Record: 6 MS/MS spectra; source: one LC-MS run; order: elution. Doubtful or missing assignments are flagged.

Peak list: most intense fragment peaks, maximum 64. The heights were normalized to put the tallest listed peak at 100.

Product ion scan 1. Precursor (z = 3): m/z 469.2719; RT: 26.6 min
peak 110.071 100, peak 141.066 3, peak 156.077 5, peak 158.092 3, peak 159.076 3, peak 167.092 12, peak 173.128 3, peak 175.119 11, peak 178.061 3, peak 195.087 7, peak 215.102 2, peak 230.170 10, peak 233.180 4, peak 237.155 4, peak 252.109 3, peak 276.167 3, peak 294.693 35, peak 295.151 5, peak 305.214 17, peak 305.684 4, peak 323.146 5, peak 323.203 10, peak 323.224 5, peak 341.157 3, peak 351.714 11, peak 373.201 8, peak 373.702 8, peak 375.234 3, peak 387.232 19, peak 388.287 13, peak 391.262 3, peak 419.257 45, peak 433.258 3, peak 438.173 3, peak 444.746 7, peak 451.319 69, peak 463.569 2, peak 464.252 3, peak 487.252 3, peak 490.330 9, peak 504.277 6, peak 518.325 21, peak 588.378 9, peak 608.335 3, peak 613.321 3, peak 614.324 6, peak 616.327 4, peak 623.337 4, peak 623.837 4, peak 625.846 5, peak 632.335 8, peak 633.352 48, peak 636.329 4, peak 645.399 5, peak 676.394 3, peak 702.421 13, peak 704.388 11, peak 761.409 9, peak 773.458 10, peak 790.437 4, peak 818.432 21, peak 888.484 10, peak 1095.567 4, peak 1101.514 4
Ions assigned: y1 at 451.32; y2 at 588.38; y2²⁺ at 294.69; y3 at 645.40; y3²⁺ at 323.20; y4 at 702.42; y4²⁺ at 351.71; y5 at 773.46; y5²⁺ at 387.23; y6 at 888.48; y6²⁺ at 444.75; b1 at 419.26; b2 at 518.33; b3 at 633.35; b4 at 704.39; b5 at 761.41; b6 at 818.43; b3-NH3 at 616.33; a1 at 391.26; a2 at 490.33; a4 at 676.39; a6 at 790.44; GH-CO internal at 167.09; GH internal at 195.09; VN[Deamidated] internal at 215.10; GGH internal at 252.11; AGGH internal at 323.15; H immonium at 110.07; tag ion at 305.21
Putative peptide: [TMTpro]-NVN[Deamidated]AGGHK[TMTpro] (0.99)
Elemental formula: C48[13C]14H102N14[15N]4O18
Theoretical neutral mass: 1404.7971 Da
Mass error: -2.3 ppm
Explained intensity: 76%
Source protein: Non-selective voltage-gated ion channel VDAC1 (VDAC1, P21796)
Observed mass: 1404.794 Da
Order not fixed by the main ion series: none

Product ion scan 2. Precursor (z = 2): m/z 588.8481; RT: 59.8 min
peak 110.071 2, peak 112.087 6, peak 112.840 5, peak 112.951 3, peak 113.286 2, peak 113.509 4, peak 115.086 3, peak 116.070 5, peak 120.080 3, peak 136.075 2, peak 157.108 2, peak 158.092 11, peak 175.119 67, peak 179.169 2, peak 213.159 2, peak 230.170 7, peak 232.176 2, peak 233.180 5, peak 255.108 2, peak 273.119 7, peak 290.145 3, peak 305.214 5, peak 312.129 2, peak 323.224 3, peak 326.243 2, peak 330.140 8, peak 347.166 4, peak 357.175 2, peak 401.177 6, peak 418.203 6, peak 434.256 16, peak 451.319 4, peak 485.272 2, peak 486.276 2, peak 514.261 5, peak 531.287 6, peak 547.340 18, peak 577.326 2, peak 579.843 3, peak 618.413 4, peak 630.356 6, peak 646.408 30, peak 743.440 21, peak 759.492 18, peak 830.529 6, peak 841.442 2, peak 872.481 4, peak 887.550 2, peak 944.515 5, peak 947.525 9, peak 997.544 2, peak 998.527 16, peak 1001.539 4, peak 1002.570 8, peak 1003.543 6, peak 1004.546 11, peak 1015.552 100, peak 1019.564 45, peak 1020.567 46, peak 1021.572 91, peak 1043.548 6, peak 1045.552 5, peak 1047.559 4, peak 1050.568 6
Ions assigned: y1 at 175.12; y2 at 290.15; y3 at 347.17; y4 at 418.20; y5 at 531.29; y6 at 630.36; y7 at 743.44; b1 at 434.26; b2 at 547.34; b3 at 646.41; b4 at 759.49; b5 at 830.53; b6 at 887.55; b7 at 1002.57; y1-H2O at 157.11; y1-NH3 at 158.09; y2-NH3 at 273.12; y3-NH3 at 330.14; y4-NH3 at 401.18; y5-NH3 at 514.26; a3 at 618.41; precursor-H2O²⁺ at 579.84; LVL internal at 326.24; LAGN[Deamidated] internal at 357.18; R-NH3 immonium at 112.09; tag ion at 305.21
Putative peptide: [TMTpro]-ELVLAGN[Deamidated]R (0.99)
Elemental formula: C45[13C]7H90N12[15N]2O16
Theoretical neutral mass: 1175.6835 Da
Mass error: -1.6 ppm
Explained intensity: 39%
Source protein: Insulin-like growth factor-binding protein complex acid labile subunit (IGFALS, P35858)
Observed mass: 1175.682 Da
Order not fixed by the main ion series: none

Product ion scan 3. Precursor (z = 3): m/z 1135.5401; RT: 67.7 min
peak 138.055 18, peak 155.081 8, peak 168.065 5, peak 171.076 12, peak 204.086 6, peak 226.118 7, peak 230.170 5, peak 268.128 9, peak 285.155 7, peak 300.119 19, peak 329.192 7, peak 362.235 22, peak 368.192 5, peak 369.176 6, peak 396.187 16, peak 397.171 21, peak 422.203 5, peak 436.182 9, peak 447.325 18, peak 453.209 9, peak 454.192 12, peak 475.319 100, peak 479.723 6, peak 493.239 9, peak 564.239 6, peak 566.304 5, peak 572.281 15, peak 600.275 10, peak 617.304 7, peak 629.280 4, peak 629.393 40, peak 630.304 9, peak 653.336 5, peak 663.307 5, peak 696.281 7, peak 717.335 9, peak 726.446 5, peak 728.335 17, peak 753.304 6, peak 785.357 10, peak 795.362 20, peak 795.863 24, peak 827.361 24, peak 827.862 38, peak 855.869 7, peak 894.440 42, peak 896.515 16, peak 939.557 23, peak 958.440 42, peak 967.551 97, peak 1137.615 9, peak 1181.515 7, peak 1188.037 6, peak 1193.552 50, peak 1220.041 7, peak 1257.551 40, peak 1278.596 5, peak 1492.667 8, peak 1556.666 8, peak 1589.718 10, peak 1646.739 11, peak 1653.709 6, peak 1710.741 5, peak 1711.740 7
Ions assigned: y3 at 329.19; y6 at 630.30; y7 at 717.34; y10 at 958.44; y10²⁺ at 479.72; y13 at 1257.55; y13²⁺ at 629.28; y16 at 1556.67; y17 at 1653.71; y17²⁺ at 827.36; y18 at 1710.74; y18²⁺ at 855.87; b1 at 362.24; b2 at 475.32; b4 at 629.39; b5 at 726.45; b7 at 896.52; b8 at 967.55; b10 at 1137.62; y6-CH4SO at 566.30; y7-CH4SO at 653.34; y10-CH4SO at 894.44; y12-NH3²⁺ at 564.24; y13-CH4SO at 1193.55; y16-CH4SO at 1492.67; y17-CH4SO at 1589.72; y17-CH4SO²⁺ at 795.36; y18-CH4SO at 1646.74; a2 at 447.33; a8 at 939.56; PG internal at 155.08; P[Oxidation]G internal at 171.08; PQ internal at 226.12; GPP[Oxidation] internal at 268.13; P[Oxidation]GE internal at 300.12; P[Oxidation]GPQ internal at 396.19; PP[Oxidation]GE internal at 397.17; PGPP[Oxidation]G internal at 422.20; P[Oxidation]GPQG internal at 453.21; PGPP[Oxidation]GA internal at 493.24; P[Oxidation]GPQGF internal at 600.28; y17-CH4SO²⁺+i at 795.86; y17²⁺+i at 827.86; y18+i at 1711.74
Putative peptide: [TMTpro]-GLPGPP[Oxidation]GAP[Oxidation]GPQGFQGPP[Oxidation]GEP[Oxidation]GEP[Oxidation]GASGPM[Oxidation]GPR (0.35) / [TMTpro]-GLPGPP[Oxidation]GAP[Oxidation]GPQGFQGPP[Oxidation]GEP[Oxidation]GEP[Oxidation]GASGP[Oxidation]MGPR (0.05)
The fragments leave the site open.
Observed mass: 3403.598 Da

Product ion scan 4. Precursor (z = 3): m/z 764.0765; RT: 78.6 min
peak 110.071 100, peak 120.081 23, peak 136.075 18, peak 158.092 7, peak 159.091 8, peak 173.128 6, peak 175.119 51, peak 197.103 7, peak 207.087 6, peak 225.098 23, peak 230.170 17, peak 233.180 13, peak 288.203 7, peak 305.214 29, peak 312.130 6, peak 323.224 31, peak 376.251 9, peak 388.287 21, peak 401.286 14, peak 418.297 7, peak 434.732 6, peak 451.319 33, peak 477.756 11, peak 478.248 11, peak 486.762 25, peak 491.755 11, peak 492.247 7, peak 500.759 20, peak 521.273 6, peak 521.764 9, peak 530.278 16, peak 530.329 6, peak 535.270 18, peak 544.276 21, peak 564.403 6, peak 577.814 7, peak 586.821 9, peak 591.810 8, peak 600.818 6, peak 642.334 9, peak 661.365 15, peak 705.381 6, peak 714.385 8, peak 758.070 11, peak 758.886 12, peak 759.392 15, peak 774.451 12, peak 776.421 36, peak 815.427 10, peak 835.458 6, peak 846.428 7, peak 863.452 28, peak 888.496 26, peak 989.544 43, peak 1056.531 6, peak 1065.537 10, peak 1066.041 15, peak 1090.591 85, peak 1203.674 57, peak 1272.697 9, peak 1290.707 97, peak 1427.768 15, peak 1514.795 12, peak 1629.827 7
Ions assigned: y1 at 175.12; y2 at 288.20; y3 at 401.29; y4 at 530.33; y5 at 661.37; y6 at 774.45; y7 at 888.50; y8 at 989.54; y9 at 1090.59; y10 at 1203.67; y11 at 1290.71; y12 at 1427.77; y12²⁺ at 714.39; y13 at 1514.80; b4 at 776.42; b5 at 863.45; b6²⁺ at 500.76; b7²⁺ at 544.28; b8²⁺ at 600.82; b11²⁺ at 758.89; b12²⁺ at 815.43; y1-NH3 at 158.09; y8-NH3²⁺ at 486.76; y11-H2O at 1272.70; y12-H2O²⁺ at 705.38; b4-NH3 at 759.39; b5-NH3 at 846.43; b6-H2O²⁺ at 491.76; b6-NH3²⁺ at 492.25; b7-H2O²⁺ at 535.27; b8-H2O²⁺ at 591.81; b9-H2O²⁺ at 642.33; a5 at 835.46; precursor-H2O³⁺ at 758.07; SH-CO internal at 197.10; SH-H2O internal at 207.09; SH internal at 225.10; SHS internal at 312.13; H immonium at 110.07; tag ion at 305.21
Putative peptide: NNK[TMTpro]DSHSLTTNIMEILR (0.99)
Elemental formula: C90[13C]7H165N27[15N]2O32S
Theoretical neutral mass: 2289.2072 Da
Mass error: +0.2 ppm
Explained intensity: 74%
Source protein: Fibrinogen alpha chain (FGA, P02671)
Observed mass: 2289.208 Da
Order not fixed by the main ion series: N1-D4

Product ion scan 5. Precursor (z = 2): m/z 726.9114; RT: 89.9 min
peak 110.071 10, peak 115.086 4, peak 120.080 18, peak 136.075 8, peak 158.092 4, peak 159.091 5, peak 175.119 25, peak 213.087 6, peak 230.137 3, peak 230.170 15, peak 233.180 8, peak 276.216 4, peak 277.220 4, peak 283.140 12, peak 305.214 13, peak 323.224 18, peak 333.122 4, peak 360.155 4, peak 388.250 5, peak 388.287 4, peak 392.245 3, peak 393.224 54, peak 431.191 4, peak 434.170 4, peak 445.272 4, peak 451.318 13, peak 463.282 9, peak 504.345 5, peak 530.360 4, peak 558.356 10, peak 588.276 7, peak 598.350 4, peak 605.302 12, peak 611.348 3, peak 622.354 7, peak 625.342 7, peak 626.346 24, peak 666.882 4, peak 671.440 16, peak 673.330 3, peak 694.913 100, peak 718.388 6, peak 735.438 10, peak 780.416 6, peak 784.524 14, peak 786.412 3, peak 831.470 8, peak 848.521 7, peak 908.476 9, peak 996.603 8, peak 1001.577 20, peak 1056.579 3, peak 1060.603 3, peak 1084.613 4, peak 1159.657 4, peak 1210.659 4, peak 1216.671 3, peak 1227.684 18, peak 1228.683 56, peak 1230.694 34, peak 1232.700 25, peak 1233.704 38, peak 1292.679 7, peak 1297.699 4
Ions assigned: y1 at 175.12; y3 at 393.22; y5 at 605.30; y6 at 718.39; y7 at 831.47; y9 at 1001.58; b3 at 622.35; b4 at 735.44; b5 at 848.52; b7 at 1060.60; y1-NH3 at 158.09; y5-NH3 at 588.28; b2-CH4SO at 445.27; b3-CH4SO at 558.36; b4-CH4SO at 671.44; b5-CH4SO at 784.52; b7-CH4SO at 996.60; precursor-CH4SO²⁺ at 694.91; PDF internal at 360.16; PDFA internal at 431.19; F immonium at 120.08; tag ion at 305.21
Putative peptide: [TMTpro]-M[Oxidation]GIIIPDFAR (0.99)
Elemental formula: C60[13C]7H110N14[15N]2O17S
Theoretical neutral mass: 1451.8131 Da
Mass error: -3.3 ppm
Explained intensity: 46%
Source protein: Apolipoprotein B-100 (APOB, P04114)
Observed mass: 1451.808 Da
Order not fixed by the main ion series: G2-I3, P6-D7, F8-A9

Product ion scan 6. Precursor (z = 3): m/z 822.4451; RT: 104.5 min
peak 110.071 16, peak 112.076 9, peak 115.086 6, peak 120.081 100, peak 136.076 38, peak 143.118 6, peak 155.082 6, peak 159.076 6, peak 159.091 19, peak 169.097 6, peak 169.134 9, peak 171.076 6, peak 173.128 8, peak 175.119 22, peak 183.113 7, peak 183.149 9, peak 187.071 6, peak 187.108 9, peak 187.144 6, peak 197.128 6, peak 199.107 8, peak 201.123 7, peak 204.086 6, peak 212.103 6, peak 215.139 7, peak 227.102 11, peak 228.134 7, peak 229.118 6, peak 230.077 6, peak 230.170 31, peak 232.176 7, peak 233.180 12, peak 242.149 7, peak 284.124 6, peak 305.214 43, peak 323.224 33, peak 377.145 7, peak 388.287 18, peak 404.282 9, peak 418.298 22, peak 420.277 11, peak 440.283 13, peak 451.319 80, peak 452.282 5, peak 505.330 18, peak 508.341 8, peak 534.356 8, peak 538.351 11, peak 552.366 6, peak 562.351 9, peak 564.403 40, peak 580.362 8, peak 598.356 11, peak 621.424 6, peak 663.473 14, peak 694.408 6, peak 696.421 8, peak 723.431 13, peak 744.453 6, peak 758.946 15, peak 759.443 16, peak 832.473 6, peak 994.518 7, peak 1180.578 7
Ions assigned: y1 at 451.32; y2 at 564.40; y3 at 663.47; b1 at 418.30; b2 at 505.33; b6 at 994.52; b8 at 1180.58; FDN internal at 377.15; F immonium at 120.08; W immonium at 159.09; tag ion at 305.21
Putative peptide: [TMTpro]-LSW[Oxidation]TADEGVFDNFVLK[TMTpro] (0.35)
Observed mass: 2464.313 Da

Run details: Origin (species): Homo sapiens. The proteins underwent trypsin digestion. Mass spectrometer Orbitrap Exploris 480, fragmentation HCD.